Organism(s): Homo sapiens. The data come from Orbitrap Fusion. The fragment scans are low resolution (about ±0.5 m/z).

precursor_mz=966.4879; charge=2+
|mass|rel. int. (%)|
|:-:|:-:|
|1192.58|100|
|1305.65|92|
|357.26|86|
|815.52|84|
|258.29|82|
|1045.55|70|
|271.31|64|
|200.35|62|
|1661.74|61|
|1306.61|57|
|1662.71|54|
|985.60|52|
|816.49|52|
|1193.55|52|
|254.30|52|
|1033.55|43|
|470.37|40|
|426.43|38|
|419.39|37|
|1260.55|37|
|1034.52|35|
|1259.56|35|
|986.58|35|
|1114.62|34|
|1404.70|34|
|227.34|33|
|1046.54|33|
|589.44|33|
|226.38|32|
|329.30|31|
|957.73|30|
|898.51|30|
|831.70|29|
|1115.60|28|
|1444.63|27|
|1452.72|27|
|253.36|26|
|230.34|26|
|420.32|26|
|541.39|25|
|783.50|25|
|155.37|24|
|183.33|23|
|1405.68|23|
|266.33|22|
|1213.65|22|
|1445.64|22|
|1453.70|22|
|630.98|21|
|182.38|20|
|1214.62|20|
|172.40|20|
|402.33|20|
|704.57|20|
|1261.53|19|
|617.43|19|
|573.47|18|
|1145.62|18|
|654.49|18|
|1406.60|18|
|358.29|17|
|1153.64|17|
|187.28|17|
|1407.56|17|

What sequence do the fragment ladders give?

The precursor is at m/z 966.4879, its charge is 2+, and its neutral mass is 1930.961 Da.

y series | from C-terminus | start H2O + H+ (19.018):
y 155.37: +136.35 = residues not identified by this step
y 226.38: +71.01 = A
y 426.43: +200.05 = perhaps A + E, or L/I + S, or T + V (order unknown)
y 541.39: +114.96 = D
y 654.49: +113.10 = L/I
y 783.50: +129.01 = E
y 898.51: +115.01 = D
y 1045.55: +147.04 = F
y 1192.58: +147.03 = F
y 1305.65: +113.07 = L/I
y 1404.70: +99.05 = V
y 1661.74: +257.04 = perhaps A + W, or C(+57.02) + P, or E + K/Q, or R + T (order unknown)
Remainder from the last y ion to MH+: 270.23 = perhaps N + R (order unknown)

b ladder, starting at 1.007 for a proton, read from the N-terminus:
b2 200.35: +199.34 = perhaps A + K/Q (order unknown)
b3 271.31: +70.96 = A

Partial sequence: {199.34}A{257.04}VLFFDELD{200.05}A{136.35}. I and L are not distinguished.

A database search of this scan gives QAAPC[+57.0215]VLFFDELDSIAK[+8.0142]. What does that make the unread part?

QA weighs 199.096, for the gap of 199.34.
PC[+57.0215] weighs 257.083, for the gap of 257.04.
SI weighs 200.116, for the gap of 200.05.
K[+8.0142] weighs 136.109, for the gap of 136.35.
The peptide's calculated mass is 1930.959 Da.

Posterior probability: 99%
Assigned peaks: 155.37 y1, 226.38 y2, 426.43 y4, 541.39 y5, 654.49 y6, 783.50 y7, 898.51 y8, 1045.55 y9, 1192.58 y10, 1305.65 y11, 1404.70 y12, 1661.74 y14, 831.70 y14^2, 200.35 b2, 271.31 b3, 1260.55 b11-H2O, 957.73 p-H2O^2, 1046.54 y9+i, 1193.55 y10+i, 1306.61 y11+i, 1405.68 y12+i, 1662.71 y14+i